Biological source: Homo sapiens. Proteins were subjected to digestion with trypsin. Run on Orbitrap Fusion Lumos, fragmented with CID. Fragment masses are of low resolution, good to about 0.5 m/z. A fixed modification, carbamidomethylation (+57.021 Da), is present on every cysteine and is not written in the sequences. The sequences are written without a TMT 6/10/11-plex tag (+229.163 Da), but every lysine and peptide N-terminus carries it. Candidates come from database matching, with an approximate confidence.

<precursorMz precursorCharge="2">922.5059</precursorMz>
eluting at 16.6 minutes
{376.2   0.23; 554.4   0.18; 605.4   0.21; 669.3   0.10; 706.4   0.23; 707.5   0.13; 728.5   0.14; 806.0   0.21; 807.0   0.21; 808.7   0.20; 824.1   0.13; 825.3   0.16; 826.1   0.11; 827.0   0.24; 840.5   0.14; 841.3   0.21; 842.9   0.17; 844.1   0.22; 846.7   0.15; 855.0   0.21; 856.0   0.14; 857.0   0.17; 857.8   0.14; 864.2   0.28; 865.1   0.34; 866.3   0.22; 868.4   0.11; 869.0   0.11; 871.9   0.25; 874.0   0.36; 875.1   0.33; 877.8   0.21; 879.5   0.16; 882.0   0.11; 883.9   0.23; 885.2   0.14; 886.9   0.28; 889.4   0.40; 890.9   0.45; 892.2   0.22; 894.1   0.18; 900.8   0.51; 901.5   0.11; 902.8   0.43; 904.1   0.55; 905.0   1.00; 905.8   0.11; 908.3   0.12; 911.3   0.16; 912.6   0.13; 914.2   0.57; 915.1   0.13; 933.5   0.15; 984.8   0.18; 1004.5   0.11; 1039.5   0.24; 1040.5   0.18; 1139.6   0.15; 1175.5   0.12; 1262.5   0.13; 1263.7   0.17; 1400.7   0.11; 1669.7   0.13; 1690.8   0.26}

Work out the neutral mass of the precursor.
1842.997 Da, where the mass equals 2 times (m/z − 1.00728).

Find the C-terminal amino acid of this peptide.
Residue: lysine (K).

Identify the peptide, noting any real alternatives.
1) SQHSGNAQVTQTK [99%]

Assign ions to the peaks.
376.2 -> y_1 | 605.4 -> y_3 | 706.4 -> y_4 | 933.5 -> y_6 | 1004.5 -> y_7 | 1175.5 -> y_9 | 1262.5 -> y_10 | 669.3 -> b_4 | 840.5 -> b_6 | 911.3 -> b_7 | 1039.5 -> b_8 | 554.4 -> a_3 | 707.5 -> y_4+i | 1040.5 -> b_8+i

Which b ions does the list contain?
b4, b6, b7 and b8.

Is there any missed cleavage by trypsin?
There are none.